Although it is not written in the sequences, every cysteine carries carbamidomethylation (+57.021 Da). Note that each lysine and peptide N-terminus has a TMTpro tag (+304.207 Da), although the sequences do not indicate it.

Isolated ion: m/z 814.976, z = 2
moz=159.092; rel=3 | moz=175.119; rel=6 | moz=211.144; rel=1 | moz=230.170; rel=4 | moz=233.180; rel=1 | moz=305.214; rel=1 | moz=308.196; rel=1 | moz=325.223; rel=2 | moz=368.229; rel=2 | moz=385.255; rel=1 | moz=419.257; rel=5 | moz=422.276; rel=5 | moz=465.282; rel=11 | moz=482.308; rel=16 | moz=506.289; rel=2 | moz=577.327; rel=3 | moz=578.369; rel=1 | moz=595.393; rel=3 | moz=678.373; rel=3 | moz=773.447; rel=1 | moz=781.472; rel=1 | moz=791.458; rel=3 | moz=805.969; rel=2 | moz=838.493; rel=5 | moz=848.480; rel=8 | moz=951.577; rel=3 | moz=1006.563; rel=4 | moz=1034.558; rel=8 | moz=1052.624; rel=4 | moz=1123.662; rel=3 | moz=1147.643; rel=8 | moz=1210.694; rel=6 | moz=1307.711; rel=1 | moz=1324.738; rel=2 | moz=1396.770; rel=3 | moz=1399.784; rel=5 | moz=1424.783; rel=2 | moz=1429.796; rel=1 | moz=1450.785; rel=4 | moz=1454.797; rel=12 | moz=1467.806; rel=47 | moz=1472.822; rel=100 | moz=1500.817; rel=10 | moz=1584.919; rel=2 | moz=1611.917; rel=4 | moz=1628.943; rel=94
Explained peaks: p at 1628.943, y(4) at 482.308, y(4)-NH3 at 465.282, b(6) at 848.480, b(7) at 1034.558, b(8) at 1147.643, y(11) at 1210.694, y(1) at 175.119, b(1) at 419.257, y(7) at 838.493, a(7) at 1006.563, y(9) at 1052.624, b(4) at 678.373, y(10) at 1123.662, y(8) at 951.577, y(5) at 595.393, b(3) at 577.327, immonium W at 159.092, b(5) at 791.458, b(2) at 506.289, y(3)-NH3 at 368.229, p-H2O²⁺ at 805.969, y(3) at 385.255, y(6) at 781.472, cleaved tag at 305.214, LPP internal at 308.196, b(5)-H2O at 773.447, y(5)-NH3 at 578.369
Likeliest peptide: NSATLGWLPPLR
Confidence in the match: 99%
PTMs: only the fixed ones
Elemental formula: C69[13C]7H122N18[15N]2O19
Calculated monoisotopic mass: 1627.9371 Da
Bond coverage: 10 of 11
Source protein: Titin (TTN, A0A9F5I8Y1)
Location: 18106-18117
Species: Python bivittatus
Residues whose order the peaks leave open: P10-L11

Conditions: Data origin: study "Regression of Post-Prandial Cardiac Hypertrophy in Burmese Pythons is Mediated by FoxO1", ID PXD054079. The material is from Python bivittatus. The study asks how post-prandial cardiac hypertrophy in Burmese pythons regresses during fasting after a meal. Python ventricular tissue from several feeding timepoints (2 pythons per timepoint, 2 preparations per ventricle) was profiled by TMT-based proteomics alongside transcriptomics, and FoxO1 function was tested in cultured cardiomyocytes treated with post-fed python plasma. Conditions of this sample: material: heart ventricle tissue; mixed: pooled feeding timepoints (TMT multiplex). The peptides result from digestion with trypsin. Analysis was carried out on Q Exactive HF-X. Fragments with a clear isotope pattern were recalculated as singly charged ions.